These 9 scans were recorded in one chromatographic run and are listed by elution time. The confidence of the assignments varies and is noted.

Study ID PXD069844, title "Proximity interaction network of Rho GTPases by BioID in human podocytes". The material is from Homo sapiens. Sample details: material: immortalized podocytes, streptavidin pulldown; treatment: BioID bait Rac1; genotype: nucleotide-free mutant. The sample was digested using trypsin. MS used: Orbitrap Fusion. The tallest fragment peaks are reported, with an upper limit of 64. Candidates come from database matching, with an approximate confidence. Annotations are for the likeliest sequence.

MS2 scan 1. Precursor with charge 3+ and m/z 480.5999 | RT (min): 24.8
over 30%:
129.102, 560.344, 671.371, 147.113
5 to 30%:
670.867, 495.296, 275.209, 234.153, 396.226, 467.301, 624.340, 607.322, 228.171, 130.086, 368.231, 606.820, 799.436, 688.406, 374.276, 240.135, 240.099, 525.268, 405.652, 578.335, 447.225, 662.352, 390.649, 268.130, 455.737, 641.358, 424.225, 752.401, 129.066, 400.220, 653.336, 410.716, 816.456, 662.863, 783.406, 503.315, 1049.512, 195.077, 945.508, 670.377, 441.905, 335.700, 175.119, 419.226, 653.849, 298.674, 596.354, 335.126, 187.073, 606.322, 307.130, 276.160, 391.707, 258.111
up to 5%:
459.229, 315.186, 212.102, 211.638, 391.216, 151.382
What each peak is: 147.113: y1, 275.209: y2, 374.276: y3, 503.315: y4, 560.344: y5, 688.406: y6, 816.456: y7, 945.508: y8, 606.820: y11 2+, 670.867: y12 2+, 228.171: b2, 396.226: b4, 495.296: b5, 624.340: b6, 752.401: b7, 129.102: y1-H2O, 130.086: y1-NH3, 671.371: y6-NH3, 335.700: y6-H2O 2+, 799.436: y7-NH3, 400.220: y7-NH3 2+, 662.352: y12-NH3 2+, 606.322: b6-H2O, 607.322: b6-NH3, 1049.512: b10-NH3, 368.231: a4, 467.301: a5, 187.073: internal GE, 240.099: internal EQ-H2O, 258.111: internal EQ, 268.130: internal D[Dehydrated]AV
ID: VKD[Dehydrated]AVEQQGEVKK (high, 85%)

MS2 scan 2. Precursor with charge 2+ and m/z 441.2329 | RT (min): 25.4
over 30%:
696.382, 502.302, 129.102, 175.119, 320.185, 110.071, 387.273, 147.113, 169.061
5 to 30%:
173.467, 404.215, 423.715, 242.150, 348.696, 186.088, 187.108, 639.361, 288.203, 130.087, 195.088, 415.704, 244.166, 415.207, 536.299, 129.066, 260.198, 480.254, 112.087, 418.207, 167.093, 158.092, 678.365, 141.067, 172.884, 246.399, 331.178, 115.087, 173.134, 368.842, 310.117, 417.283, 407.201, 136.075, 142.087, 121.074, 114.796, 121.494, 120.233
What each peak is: 175.119: y1, 288.203: y2, 387.273: y3, 502.302: y4, 639.361: y5, 320.185: y5 2+, 696.382: y6, 348.696: y6 2+, 186.088: b2, 678.365: y6-H2O, 404.215: y7-NH3 2+, 169.061: b2-NH3, 158.092: a2, 167.093: internal GH-CO, 195.088: internal GH, 310.117: internal GHD, 110.071: imm. H, 112.087: imm. R-NH3
ID: GQGHDVLR (very high, 99%)

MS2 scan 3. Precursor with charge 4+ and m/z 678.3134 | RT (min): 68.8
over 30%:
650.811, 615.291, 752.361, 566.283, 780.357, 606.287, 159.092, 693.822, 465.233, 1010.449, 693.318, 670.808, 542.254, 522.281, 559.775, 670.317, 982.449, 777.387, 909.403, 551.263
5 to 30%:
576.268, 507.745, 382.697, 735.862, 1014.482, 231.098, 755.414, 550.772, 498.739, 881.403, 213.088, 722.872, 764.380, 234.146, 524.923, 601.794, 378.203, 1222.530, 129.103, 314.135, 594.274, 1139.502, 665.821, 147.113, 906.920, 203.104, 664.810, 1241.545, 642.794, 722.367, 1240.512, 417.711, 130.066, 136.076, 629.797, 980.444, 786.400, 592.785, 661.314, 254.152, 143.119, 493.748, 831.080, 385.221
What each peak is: 147.113: y1, 234.146: y2, 378.203: y4, 465.233: y5, 566.283: y6, 752.361: y7, 881.403: y8, 1010.449: y9, 1139.502: y10, 385.221: b3, 522.281: b4, 764.380: b6, 382.697: b6 2+, 1014.482: b8, 507.745: b8 2+, 551.263: b9 2+, 615.291: b10 2+, 650.811: b11 2+, 735.862: b13 2+, 129.103: y1-H2O, 1222.530: y11-H2O, 498.739: b8-H2O 2+, 542.254: b9-H2O 2+, 606.287: b10-H2O 2+, 670.317: b12-H2O 2+, 670.808: b12-NH3 2+, 777.387: b14-H2O 2+, 906.920: b16-NH3 2+, 203.104: internal TE-CO, 213.088: internal TE-H2O, 231.098: internal TE, 136.076: imm. Y, 159.092: imm. W
ID: RVEHNQSYSQAGITET[Formyl]EWTSGSSK (low, 45%) or RVEHNQSYSQAGITETEWT[Formyl]SGSSK (very low, 35%)
The doubt is over which residue is modified.

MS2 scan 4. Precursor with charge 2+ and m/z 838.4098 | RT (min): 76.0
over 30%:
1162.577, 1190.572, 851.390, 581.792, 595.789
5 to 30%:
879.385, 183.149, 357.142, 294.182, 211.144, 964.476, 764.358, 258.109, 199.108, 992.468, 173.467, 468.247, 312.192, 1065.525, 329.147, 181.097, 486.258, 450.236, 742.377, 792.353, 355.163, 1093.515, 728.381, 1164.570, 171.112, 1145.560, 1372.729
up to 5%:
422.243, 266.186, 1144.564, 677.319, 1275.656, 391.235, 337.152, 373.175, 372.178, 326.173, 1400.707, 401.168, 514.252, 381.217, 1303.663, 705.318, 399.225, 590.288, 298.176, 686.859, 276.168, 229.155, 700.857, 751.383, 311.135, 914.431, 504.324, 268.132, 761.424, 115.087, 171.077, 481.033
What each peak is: 276.168: y2, 590.288: y5, 677.319: y6, 764.358: y7, 851.390: y8, 964.476: y9, 1093.515: y10, 1190.572: y11, 595.789: y11 2+, 1303.663: y12, 1400.707: y13, 700.857: y13 2+, 751.383: y14 2+, 373.175: b4, 486.258: b5, 742.377: y14-H2O 2+, 258.109: b3-H2O, 355.163: b4-H2O, 468.247: b5-H2O, 294.182: internal TPL-H2O, 312.192: internal TPL, 399.225: internal STPL, 514.252: internal PT[Formyl]ISS
ID: SSTPLPT[Formyl]ISSSAENTR (low, 50%) or SSTPLPTIS[Formyl]SSAENTR (very low, 20%) or SSTPLPTISSS[Formyl]AENTR (very low, 5%) or SSTPLPTISS[Formyl]SAENTR (very low, 5%)
The doubt is over which residue is modified.

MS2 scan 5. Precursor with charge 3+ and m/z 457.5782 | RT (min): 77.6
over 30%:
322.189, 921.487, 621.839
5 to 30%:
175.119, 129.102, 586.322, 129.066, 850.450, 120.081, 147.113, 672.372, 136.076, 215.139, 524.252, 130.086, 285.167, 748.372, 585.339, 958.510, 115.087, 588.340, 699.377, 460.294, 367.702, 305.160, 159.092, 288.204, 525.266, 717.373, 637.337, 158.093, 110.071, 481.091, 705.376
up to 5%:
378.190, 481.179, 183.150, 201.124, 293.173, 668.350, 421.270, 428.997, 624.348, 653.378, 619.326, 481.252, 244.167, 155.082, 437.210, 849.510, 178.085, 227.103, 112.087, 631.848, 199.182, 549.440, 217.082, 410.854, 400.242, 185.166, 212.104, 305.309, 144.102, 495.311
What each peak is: 175.119: y1, 322.189: y2, 437.210: y3, 524.252: y4, 637.337: y5, 748.372: y6, 958.510: y8, 586.322: y10 2+, 621.839: y11 2+, 129.066: b2, 367.702: b8 2+, 525.266: b11 2+, 158.093: y1-NH3, 305.160: y2-NH3, 619.326: y5-H2O, 717.373: b8-NH3, 201.124: internal LS, 285.167: internal AGR, 112.087: imm. R-NH3, 120.081: imm. F
ID: GAAGRPLE[Dehydrated]LSDFR (high, 85%)

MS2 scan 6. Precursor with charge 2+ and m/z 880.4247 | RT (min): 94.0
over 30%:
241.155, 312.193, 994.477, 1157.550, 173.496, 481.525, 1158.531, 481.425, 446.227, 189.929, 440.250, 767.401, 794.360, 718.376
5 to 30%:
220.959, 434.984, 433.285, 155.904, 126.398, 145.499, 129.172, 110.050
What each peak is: 794.360: y6, 994.477: y8, 1157.550: y9, 241.155: b2, 312.193: b3, 440.250: b4
ID: [Formyl]-VLAQYYTVTDEHHR (low, 40%)

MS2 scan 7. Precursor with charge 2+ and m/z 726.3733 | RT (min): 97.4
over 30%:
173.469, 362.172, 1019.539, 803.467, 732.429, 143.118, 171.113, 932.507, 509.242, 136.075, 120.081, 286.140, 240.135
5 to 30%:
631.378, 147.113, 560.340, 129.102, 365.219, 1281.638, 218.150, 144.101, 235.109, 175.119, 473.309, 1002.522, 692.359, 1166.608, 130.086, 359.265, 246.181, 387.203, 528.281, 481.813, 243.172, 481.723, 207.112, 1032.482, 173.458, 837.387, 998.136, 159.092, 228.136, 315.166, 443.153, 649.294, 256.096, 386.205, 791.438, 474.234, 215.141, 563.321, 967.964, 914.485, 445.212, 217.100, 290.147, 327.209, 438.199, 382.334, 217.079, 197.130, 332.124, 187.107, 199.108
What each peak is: 147.113: y1, 246.181: y2, 359.265: y3, 473.309: y4, 560.340: y5, 631.378: y6, 732.429: y7, 803.467: y8, 932.507: y9, 1019.539: y10, 1166.608: y11, 1281.638: y12, 171.113: b2, 286.140: b3, 129.102: y1-H2O, 130.086: y1-NH3, 1002.522: y10-NH3, 143.118: a2, 207.112: internal FS-CO, 228.136: internal NL, 235.109: internal FS, 315.166: internal SNL, 386.205: internal ASNL, 120.081: imm. F
ID: GLS[Formyl]FSEATASNLVK (moderate, 80%) or [Formyl]-GLSFSEATASNLVK (very low, 5%)
The doubt is over which residue is modified.

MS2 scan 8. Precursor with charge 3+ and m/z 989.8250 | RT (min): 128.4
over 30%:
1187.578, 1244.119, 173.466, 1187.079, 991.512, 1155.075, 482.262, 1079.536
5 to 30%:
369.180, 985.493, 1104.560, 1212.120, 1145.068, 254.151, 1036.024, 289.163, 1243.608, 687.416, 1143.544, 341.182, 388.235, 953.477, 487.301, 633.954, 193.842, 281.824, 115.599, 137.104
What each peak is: 289.163: y2, 388.235: y3, 487.301: y4, 687.416: y6, 1104.560: y10, 1143.544: y21 2+, 1187.079: y22 2+, 1243.608: y23 2+, 482.262: b5, 1155.075: y22-CH4SO 2+, 254.151: internal GPV, 369.180: internal DGPV, 1187.578: y22 2+ 13C
ID: IDGPVISESTPIAETIM[Oxidation]ASSNESLVVNR and a sodium ion in place of a proton (+21.982 Da), position not fixed by the fragments (low, 40%)

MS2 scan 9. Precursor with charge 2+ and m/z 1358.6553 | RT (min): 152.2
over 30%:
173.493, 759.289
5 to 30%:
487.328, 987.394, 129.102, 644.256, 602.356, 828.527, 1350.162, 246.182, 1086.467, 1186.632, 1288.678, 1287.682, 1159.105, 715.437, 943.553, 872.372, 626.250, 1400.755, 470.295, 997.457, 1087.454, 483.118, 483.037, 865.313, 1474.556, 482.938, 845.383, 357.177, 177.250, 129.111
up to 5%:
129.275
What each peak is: 246.182: y2, 487.328: y4, 602.356: y5, 715.437: y6, 828.527: y7, 943.553: y8, 1186.632: y10, 1287.682: y11, 1400.755: y12, 644.256: b5, 759.289: b6, 872.372: b7, 987.394: b8, 1086.467: b9, 129.102: y1-H2O, 470.295: y4-NH3, 626.250: b5-H2O, 1350.162: precursor-NH3 2+, 357.177: internal LDQ, 1288.678: y11 13C
ID: [Formyl]-QEDKDDLDVTELTNEDLLDQLVK (high, 85%)